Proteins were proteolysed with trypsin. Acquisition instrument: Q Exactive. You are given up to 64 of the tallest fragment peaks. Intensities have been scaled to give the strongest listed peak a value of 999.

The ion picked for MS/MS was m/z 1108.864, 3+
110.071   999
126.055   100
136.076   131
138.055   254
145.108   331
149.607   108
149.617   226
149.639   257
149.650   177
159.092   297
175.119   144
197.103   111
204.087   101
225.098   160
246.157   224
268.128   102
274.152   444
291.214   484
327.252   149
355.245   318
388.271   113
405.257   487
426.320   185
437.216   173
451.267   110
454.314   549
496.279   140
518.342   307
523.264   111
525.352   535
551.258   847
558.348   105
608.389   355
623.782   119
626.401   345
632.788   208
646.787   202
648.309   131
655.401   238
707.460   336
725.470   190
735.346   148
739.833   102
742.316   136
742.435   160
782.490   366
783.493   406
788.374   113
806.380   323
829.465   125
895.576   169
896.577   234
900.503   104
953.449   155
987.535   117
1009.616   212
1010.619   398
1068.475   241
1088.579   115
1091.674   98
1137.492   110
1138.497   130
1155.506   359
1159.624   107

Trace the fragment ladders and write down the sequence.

The 3+ precursor at m/z 1108.864 corresponds to a neutral mass of 3323.570 Da.

y-ion series, C-terminus onward, starting at 19.018 (water plus a proton):
y1 291.214: +272.196 = K(+144.10)
y2 405.257: +114.043 = N
y3 518.342: +113.085 = L/I
y4 655.401: +137.059 = H
y5 742.435: +87.034 = S
y6 829.465: +87.030 = S
y7 900.503: +71.038 = A
y8 987.535: +87.032 = S
y9 1088.579: +101.044 = T
y10 1159.624: +71.045 = A
The whole peptide (MH+) lies 2164.95 above the last y ion, matching an unassigned stretch

In the b series, reading runs from the N-terminus and begins at a proton (1.007):
b1 274.152: +273.145 = E with the terminal +144.10
b2 437.216: +163.064 = Y
b3 551.258: +114.042 = N
b4 648.309: +97.051 = P
b5 735.346: +87.037 = S
b6 806.380: +71.034 = A
b7 953.449: +147.069 = F
b8 1068.475: +115.026 = D
b9 1155.506: +87.031 = S

Across the two ladders, b 1155.506 to the complement of y 1159.624: 1010.45 = an unassigned stretch

Result: (+144.10)-EYNPSAFDS<gap 1010.45>ATSASSHLNK(+144.10), incomplete where a mass is shown. Any L could be I.

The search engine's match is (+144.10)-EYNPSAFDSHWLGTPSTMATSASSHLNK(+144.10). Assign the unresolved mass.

1010.45 Da is HWLGTPSTM, whose residues add up to 1010.464.
Total: 3323.576 Da calculated, 3323.570 Da from the precursor.

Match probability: 99%
Assigned peaks:
  110.071 imm(H)
  136.076 imm(Y)
  145.108 cleaved tag
  159.092 imm(W)
  197.103 internal SH-CO
  225.098 internal SH
  246.157 a1
  274.152 b1
  291.214 y1
  405.257 y2
  437.216 b2
  518.342 y3
  523.264 a3
  551.258 b3
  646.787 b10++
  648.309 b4
  655.401 y4
  735.346 b5
  739.833 b11++
  742.435 y5
  788.374 b6-H2O
  806.380 b6
  829.465 y6
  900.503 y7
  953.449 b7
  987.535 y8
  1068.475 b8
  1088.579 y9
  1137.492 b9-H2O
  1138.497 b9-H2O isotope
  1155.506 b9
  1159.624 y10